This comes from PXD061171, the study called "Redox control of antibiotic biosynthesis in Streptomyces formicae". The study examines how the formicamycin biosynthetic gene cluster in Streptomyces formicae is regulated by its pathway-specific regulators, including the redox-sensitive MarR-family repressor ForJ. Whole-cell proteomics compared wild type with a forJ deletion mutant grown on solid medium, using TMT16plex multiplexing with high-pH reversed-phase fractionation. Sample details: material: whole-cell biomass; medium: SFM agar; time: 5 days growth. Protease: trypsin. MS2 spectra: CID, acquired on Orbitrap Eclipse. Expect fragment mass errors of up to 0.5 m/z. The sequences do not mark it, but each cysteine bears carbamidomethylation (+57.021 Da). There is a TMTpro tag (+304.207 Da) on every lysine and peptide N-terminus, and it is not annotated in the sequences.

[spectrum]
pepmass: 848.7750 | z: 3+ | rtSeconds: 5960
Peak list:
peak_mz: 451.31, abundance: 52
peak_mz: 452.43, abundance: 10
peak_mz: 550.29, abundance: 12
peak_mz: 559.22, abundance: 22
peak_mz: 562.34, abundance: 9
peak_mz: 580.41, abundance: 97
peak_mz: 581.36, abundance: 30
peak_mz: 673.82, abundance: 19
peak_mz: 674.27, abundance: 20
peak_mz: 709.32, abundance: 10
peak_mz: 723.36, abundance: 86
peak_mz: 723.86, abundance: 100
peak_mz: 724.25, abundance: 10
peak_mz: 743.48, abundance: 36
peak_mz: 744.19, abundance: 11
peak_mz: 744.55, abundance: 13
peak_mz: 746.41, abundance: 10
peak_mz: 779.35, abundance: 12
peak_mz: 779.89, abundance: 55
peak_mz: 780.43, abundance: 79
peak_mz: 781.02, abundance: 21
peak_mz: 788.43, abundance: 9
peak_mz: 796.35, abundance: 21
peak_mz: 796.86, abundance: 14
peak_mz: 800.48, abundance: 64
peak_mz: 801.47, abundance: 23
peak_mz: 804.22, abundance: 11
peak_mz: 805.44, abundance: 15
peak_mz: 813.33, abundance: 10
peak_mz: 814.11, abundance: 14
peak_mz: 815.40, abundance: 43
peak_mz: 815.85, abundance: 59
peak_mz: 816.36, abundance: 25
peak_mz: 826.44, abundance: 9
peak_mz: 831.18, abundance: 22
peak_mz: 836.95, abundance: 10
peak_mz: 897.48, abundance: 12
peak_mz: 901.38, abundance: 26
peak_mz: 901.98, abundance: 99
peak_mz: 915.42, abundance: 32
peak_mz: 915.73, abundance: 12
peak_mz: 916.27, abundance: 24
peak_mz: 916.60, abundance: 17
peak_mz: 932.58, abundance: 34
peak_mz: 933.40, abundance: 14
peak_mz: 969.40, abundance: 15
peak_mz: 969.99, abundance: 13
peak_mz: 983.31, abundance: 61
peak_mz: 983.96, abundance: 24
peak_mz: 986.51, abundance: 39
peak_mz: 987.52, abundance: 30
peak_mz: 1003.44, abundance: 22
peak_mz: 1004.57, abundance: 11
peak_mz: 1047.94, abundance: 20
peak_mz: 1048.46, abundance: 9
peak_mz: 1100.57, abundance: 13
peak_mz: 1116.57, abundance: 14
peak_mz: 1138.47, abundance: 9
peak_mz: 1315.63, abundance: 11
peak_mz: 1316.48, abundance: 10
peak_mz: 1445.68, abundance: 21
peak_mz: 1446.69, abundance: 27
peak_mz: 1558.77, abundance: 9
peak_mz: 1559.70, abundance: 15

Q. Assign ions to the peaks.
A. 451.31 (y1 +K); 580.41 (y2 +E); 743.48 (y3 +Y); 800.48 (y4 +G); 915.42 (y5 +D); 986.51 (y6 +A); 550.29 (y7²⁺ +L); 932.58 (b6); 1116.57 (b8 +AL); 673.82 (b10²⁺ +DD); 1445.68 (b11 +V); 723.86 (b11²⁺); 1558.77 (b12 +L); 779.89 (b12²⁺); 815.85 (b13²⁺ +A); 901.38 (b15²⁺ +DG); 983.31 (b16²⁺ +Y); 562.34 (y2-H2O); 897.48 (y5-H2O); 1003.44 (b7 or y16-H2O²⁺); 452.43 (y1 13C); 581.36 (y2 13C); 801.47 (y4 13C); 933.40 (b6 13C); 987.52 (y6 13C)

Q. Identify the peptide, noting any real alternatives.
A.
1) TDPWGAALDDVLADGYEK [almost certain, 99%]